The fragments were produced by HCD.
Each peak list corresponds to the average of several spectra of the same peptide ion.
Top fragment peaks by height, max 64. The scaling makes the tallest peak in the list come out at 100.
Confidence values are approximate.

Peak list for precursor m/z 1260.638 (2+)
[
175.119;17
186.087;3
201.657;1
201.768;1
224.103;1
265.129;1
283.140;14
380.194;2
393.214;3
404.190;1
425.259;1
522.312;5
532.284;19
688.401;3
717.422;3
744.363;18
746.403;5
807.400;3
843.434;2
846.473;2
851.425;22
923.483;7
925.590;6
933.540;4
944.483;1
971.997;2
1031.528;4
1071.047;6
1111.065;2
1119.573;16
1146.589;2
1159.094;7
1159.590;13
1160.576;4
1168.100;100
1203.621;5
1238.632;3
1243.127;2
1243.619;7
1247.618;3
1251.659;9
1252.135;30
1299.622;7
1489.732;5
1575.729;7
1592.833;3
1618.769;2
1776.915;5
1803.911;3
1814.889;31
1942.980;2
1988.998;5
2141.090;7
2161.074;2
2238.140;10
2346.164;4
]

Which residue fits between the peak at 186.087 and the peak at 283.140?
The peaks are 97.053 apart, matching proline (P) with residue mass 97.053.

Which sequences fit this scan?
NAPPPTKPVETQTQSTVPDKNDR, probability 99%

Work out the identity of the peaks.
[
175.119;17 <y1>
186.087;3 <b2>
201.657;1 <unknown>
201.768;1 <unknown>
224.103;1 <unknown>
265.129;1 <b3-H2O>
283.140;14 <b3>
380.194;2 <b4>
393.214;3 <int. PPPT>
404.190;1 <y3>
425.259;1 <unknown>
522.312;5 <unknown>
532.284;19 <y4>
688.401;3 <unknown>
717.422;3 <unknown>
744.363;18 <y6>
746.403;5 <unknown>
807.400;3 <unknown>
843.434;2 <y7>
846.473;2 <unknown>
851.425;22 <unknown>
923.483;7 <unknown>
925.590;6 <unknown>
933.540;4 <unknown>
944.483;1 <y8>
971.997;2 <y17²⁺>
1031.528;4 <unknown>
1071.047;6 <y19²⁺>
1111.065;2 <y20-NH3²⁺>
1119.573;16 <y20²⁺>
1146.589;2 <unknown>
1159.094;7 <y21-H2O²⁺>
1159.590;13 <y21-H2O²⁺ 13C>
1160.576;4 <unknown>
1168.100;100 <y21²⁺>
1203.621;5 <y22²⁺>
1238.632;3 <unknown>
1243.127;2 <unknown>
1243.619;7 <unknown>
1247.618;3 <unknown>
1251.659;9 <unknown>
1252.135;30 <precursor-NH3²⁺>
1299.622;7 <unknown>
1489.732;5 <unknown>
1575.729;7 <unknown>
1592.833;3 <unknown>
1618.769;2 <y14>
1776.915;5 <b17>
1803.911;3 <unknown>
1814.889;31 <y16>
1942.980;2 <y17>
1988.998;5 <b19>
2141.090;7 <y19>
2161.074;2 <unknown>
2238.140;10 <y20>
2346.164;4 <b22>
]

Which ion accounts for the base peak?
You are looking at y21²⁺ at m/z 1168.100, which corresponds to the last 21 residues (PPPTKPVETQTQSTVPDKNDR), charge 2+.